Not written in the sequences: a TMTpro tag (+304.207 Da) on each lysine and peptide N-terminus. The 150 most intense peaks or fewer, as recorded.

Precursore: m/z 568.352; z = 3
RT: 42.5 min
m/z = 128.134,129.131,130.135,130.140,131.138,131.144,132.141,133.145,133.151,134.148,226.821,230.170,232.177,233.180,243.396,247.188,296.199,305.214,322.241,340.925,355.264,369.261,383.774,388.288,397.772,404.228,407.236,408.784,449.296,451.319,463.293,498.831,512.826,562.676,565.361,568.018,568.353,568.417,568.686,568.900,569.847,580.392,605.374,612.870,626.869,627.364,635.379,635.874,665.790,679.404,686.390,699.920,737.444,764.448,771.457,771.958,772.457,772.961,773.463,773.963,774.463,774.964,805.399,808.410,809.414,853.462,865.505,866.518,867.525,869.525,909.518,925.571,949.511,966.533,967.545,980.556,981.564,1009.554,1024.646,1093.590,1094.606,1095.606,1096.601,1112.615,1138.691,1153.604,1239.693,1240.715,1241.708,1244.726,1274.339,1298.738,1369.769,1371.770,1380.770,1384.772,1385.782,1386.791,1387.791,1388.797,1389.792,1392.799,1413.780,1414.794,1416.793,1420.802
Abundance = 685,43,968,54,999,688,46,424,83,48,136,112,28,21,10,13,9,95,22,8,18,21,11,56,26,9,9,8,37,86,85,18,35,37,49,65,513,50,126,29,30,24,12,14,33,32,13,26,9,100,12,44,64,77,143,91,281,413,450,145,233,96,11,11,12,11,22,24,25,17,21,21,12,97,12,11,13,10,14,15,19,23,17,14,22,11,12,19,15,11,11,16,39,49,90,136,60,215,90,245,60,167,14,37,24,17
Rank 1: KGMVNNK, probability 99%
Monoisotopic mass: 1702.0381 Da | Intensity explained: 55% | Bond coverage: 6 of 6 | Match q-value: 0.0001 | Order not fixed by the main ion series: none
Assigned peaks:
128.134,tag reporter
129.131,tag reporter
130.135,tag reporter
130.140,tag reporter
131.138,tag reporter
131.144,tag reporter
132.141,tag reporter
133.145,tag reporter
133.151,tag reporter
134.148,tag reporter
305.214,cleaved tag
369.261,b1^2+
397.772,b2^2+
451.319,y1
463.293,b3^2+
512.826,b4^2+
562.676,precursor-NH3^3+
565.361,y2
568.353,precursor^3+
568.686,precursor^3+ isotope
626.869,b6^2+
679.404,y3
909.518,y5
925.571,b3
949.511,y6-NH3
966.533,y6
1024.646,b4
1138.691,b5

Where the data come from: Proteolytic enzyme: trypsin. MS/MS acquired on Orbitrap Fusion Lumos.